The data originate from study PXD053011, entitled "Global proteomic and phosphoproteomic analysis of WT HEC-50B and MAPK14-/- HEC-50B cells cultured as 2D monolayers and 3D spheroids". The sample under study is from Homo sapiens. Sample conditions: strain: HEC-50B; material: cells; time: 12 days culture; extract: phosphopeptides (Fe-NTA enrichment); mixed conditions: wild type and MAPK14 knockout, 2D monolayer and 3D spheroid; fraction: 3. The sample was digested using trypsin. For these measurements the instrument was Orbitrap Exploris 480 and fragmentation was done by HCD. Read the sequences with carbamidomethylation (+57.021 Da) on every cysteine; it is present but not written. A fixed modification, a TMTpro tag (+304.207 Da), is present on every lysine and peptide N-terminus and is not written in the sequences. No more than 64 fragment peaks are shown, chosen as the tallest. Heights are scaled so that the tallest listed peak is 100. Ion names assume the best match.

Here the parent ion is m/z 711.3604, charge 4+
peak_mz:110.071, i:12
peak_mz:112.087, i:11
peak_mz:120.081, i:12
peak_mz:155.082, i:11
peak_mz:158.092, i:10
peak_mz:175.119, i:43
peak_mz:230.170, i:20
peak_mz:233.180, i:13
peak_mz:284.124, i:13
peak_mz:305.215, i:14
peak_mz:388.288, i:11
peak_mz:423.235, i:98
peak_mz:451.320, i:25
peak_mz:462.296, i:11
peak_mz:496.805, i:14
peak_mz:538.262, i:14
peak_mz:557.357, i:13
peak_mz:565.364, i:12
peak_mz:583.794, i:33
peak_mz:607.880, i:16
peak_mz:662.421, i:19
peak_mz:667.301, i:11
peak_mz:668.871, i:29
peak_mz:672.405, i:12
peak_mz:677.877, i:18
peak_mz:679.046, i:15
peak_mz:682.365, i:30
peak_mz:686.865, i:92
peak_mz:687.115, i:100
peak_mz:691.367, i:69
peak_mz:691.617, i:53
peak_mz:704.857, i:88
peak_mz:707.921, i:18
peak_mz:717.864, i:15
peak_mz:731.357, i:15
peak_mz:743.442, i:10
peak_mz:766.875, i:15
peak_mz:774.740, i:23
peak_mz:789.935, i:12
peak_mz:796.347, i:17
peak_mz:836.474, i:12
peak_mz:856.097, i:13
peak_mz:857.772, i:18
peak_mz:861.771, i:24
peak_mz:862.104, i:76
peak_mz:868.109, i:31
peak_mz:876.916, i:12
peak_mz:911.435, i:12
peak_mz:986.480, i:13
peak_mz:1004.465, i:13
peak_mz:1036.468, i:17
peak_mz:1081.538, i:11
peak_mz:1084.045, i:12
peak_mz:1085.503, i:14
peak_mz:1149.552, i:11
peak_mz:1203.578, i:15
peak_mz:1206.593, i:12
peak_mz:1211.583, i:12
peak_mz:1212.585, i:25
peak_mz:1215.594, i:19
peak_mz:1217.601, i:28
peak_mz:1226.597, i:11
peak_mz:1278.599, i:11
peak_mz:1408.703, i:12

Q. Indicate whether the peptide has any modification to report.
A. Yes. Modification(s): phosphorylation on S4.

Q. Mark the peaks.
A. 175.119 [y1 +R] | 423.235 [y3 +FT] | 538.262 [y4 +D] | 667.301 [y5 +E] | 796.347 [y6 +E] | 583.794 [y9(2+) +ITR] | 1408.703 [y11 +IE] | 704.857 [y11(2+)] | 876.916 [y14(2+) +QTD] | 462.296 [b3(2+) +KGE] | 717.864 [b7(2+)] | 158.092 [y1-NH3] | 1036.468 [y8-NH3] | 1149.552 [y9-NH3] | 1278.599 [y10-NH3] | 911.435 [y15-H3PO4(2+)] | 1004.465 [y17-H3PO4(2+)] | 496.805 [b4-H3PO4(2+)] | 668.871 [b7-H3PO4(2+)] | 789.935 [b9-H3PO4(2+)] | 686.865 [parent-H3PO4(4+)] | 112.087 [imm(R-NH3)] | 120.081 [imm(F)] | 305.215 [tag ion] | 687.115 [parent-H3PO4(4+) 13C]

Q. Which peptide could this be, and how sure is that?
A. KGES[+79.9663]QTDIEITREEDFTR
Confidence: 98%
Also possible: none close

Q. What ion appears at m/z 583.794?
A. The peak at m/z 583.794 belongs to y9(2+), i.e. the last 9 residues (ITREEDFTR), charge 2+.

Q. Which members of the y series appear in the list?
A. y1, y3, y4, y5, y6, y9, y11 and y14.

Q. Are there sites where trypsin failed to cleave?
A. Total missed: 2 (after K1 and R12).

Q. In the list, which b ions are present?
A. b3 and b7.